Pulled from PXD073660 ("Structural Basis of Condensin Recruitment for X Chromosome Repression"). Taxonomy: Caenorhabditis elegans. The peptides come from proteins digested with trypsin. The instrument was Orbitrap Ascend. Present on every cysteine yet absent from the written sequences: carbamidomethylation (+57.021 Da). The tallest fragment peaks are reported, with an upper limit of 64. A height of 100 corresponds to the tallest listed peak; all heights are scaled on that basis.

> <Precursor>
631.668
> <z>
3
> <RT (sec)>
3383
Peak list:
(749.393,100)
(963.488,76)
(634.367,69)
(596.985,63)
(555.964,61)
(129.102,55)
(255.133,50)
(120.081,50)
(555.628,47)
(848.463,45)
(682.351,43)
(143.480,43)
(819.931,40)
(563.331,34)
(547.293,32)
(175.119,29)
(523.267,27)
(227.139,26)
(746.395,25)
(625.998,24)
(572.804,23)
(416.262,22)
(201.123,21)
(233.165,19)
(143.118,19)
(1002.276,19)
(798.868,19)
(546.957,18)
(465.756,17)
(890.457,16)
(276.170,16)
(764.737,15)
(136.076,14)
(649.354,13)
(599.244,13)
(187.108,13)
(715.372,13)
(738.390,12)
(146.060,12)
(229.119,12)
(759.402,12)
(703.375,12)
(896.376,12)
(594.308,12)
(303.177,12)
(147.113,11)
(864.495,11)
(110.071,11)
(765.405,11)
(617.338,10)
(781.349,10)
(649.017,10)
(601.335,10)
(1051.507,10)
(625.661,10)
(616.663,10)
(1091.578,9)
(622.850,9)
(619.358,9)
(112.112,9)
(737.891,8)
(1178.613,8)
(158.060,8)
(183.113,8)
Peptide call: (+26.02)-IDFKANSKDVDAFLQR - 55%
Fragment assignments: y1 +R at 175.119, y2 +Q at 303.177, y3 +L at 416.262, y4 +F at 563.331, y5 +A at 634.367, y6 +D at 749.393, y7 +V at 848.463, y8 +D at 963.488, y9 +K at 1091.578, y10 +S at 1178.613, y12++ +AN at 682.351, y13++ +K at 746.395, y14++ +F at 819.931, y14+++ at 546.957, b2 +(+26.02)-ID at 255.133, b5 +FKA at 601.335, b6 +N at 715.372, b8++ +SK at 465.756, b9++ +D at 523.267, b10++ +V at 572.804, y5-NH3 at 617.338, y13-NH3++ at 737.891, a1 at 112.112, a2 at 227.139, prec-H2O+++ at 625.661, prec-NH3+++ at 625.998, internal FK at 276.170, imm. F at 120.081, y14+++ 13C at 547.293, y13-NH3++ 13C at 738.390